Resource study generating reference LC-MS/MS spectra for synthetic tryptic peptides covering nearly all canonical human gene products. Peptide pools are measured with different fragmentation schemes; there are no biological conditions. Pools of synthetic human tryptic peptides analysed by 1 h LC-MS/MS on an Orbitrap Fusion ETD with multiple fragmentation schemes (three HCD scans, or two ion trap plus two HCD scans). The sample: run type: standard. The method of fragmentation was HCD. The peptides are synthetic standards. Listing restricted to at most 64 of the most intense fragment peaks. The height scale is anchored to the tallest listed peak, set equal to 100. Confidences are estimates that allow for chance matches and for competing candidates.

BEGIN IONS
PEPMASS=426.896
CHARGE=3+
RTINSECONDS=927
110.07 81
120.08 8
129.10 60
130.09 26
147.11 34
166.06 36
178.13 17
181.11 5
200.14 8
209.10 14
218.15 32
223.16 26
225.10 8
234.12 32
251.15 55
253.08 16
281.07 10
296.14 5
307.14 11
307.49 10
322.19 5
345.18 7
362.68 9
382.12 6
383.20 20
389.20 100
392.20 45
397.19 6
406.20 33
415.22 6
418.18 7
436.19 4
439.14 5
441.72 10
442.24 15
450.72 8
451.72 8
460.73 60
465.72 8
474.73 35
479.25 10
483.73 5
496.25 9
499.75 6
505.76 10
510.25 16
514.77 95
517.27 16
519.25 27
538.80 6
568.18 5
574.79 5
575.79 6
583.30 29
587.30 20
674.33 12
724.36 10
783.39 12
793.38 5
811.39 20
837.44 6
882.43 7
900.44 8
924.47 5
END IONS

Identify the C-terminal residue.
Lysine [K].

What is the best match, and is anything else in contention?
LHAMRLDSHAK
Chance of being right: 0.98
Other candidates: nothing close

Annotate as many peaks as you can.
Imm-H at 110.07 | y_1-H2O at 129.10 | y_1-NH3 at 130.09 | y_1 at 147.11 | y_2-H2O at 200.14 | y_2 at 218.15 | a_2 at 223.16 | b_2 at 251.15 | int(SHA) at 296.14 | b_3 at 322.19 | y_10^3 at 389.20 | y_4 at 442.24 | y_8^2 at 479.25 | int(HAMR) at 496.25 | y_9-H2O^2 at 505.76 | y_9^2 at 514.77 | y_10-NH3^2 at 574.79 | y_10^2 at 583.30 | b_7 at 837.44 | b_8 at 924.47